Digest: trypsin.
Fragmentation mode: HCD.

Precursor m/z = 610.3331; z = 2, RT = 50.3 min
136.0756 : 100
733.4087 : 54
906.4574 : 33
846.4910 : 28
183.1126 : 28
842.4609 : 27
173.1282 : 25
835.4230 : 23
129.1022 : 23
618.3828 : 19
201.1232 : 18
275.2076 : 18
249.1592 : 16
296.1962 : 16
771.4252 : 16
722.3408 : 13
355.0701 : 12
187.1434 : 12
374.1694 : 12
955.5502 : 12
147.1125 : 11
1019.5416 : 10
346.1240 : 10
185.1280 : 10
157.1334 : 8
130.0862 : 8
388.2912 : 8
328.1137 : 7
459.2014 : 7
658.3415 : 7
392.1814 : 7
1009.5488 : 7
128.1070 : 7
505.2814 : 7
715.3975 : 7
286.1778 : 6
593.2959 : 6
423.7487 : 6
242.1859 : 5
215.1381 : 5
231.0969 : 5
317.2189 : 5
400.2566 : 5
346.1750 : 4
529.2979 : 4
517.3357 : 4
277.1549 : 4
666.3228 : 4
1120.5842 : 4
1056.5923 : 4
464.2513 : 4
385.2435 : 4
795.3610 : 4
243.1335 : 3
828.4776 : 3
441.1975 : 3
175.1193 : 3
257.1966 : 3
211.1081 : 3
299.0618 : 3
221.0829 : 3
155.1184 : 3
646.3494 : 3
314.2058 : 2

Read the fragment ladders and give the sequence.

Taking the precursor at m/z 610.3331 with its charge of 2+, we get a neutral mass of 1218.652 Da.

y ions: C-terminus first, starting mass water plus a proton (19.018):
y1 147.1125: +128.0947 = K
y2 275.2076: +128.0951 = K
y3 388.2912: +113.0836 = L/I
y4 517.3357: +129.0445 = E
y5 618.3828: +101.0471 = T
y6 733.4087: +115.0259 = D
y7 846.4910: +113.0823 = L/I
y8 1009.5488: +163.0578 = Y
Subtracting the last y ion from MH+: 210.11 = a stretch of undetermined residues

For the b series, read from the N-terminus and start from a proton (1.007):
b? 211.1081: +210.1008 = a stretch of undetermined residues
b? 374.1694: +163.0613 = Y

What the steps support is [gap 210.1008]YLDTELKK; they leave the rest open. L = Leu or Ile.

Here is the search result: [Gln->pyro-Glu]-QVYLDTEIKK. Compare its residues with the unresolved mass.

210.1008 = [Gln->pyro-Glu]-QV (calculated 210.100)
Calculated mass 1218.650 Da; observed 1218.652 Da.

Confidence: firm
Explained peaks: 129.1022 is y1-H2O, 130.0862 is y1-NH3, 136.0756 is immonium Y, 147.1125 is y1, 183.1126 is a2, 211.1081 is b2, 215.1381 is int. EI-CO, 231.0969 is int. TE, 242.1859 is int. IK, 243.1335 is int. EI, 249.1592 is int. YL-CO, 257.1966 is y2-H2O, 275.2076 is y2, 277.1549 is int. YL, 328.1137 is int. DTE-H2O, 346.1240 is int. DTE, 346.1750 is a3, 374.1694 is b3, 388.2912 is y3, 392.1814 is int. YLD, 423.7487 is y7(2+), 505.2814 is y8(2+), 517.3357 is y4, 618.3828 is y5, 715.3975 is y6-H2O, 733.4087 is y6, 828.4776 is y7-H2O, 846.4910 is y7, 1009.5488 is y8